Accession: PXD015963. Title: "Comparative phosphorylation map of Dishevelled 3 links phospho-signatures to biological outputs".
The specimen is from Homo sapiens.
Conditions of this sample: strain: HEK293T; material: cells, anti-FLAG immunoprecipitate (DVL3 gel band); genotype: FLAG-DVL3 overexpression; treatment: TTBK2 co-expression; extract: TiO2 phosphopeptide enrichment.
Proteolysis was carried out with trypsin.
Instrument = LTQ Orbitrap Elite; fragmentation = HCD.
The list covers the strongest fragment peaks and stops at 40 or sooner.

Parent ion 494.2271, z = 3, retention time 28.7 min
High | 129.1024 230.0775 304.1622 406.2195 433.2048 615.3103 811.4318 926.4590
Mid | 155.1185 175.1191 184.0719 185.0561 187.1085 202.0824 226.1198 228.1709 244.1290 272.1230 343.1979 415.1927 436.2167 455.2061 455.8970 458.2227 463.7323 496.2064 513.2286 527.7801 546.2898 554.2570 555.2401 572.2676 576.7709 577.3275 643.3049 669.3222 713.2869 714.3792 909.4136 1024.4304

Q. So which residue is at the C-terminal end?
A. That is arginine (R).

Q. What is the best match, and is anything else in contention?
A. NDVKDPVS[Phospho]IEER (very strong, 99%)

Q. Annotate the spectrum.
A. 175.1191 is y1 | 304.1622 is y2 | 433.2048 is y3 | 546.2898 is y4 | 713.2869 is y5 | 909.4136 is y7 | 455.2061 is y7^2 | 1024.4304 is y8 | 576.7709 is y9^2 | 230.0775 is b2 | 572.2676 is b5 | 669.3222 is b6 | 415.1927 is y3-H2O | 615.3103 is y5-H3PO4 | 714.3792 is y6-H3PO4 | 811.4318 is y7-H3PO4 | 406.2195 is y7-H3PO4^2 | 926.4590 is y8-H3PO4 | 463.7323 is y8-H3PO4^2 | 527.7801 is y9-H3PO4^2 | 554.2570 is b5-H2O | 555.2401 is b5-NH3 | 202.0824 is a2 | 228.1709 is int(VK) | 244.1290 is int(KD) | 343.1979 is int(DVK) | 458.2227 is int(DVKD)

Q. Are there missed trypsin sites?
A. Cleavage was missed after K4, for a total of 1.

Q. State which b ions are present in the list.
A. b2, b5 and b6.

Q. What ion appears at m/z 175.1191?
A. You are looking at y1 at m/z 175.1191, which corresponds to the last residue (R), charge 1+.

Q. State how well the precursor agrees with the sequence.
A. We calculate m/z 494.2275, so the error is -0.8 ppm.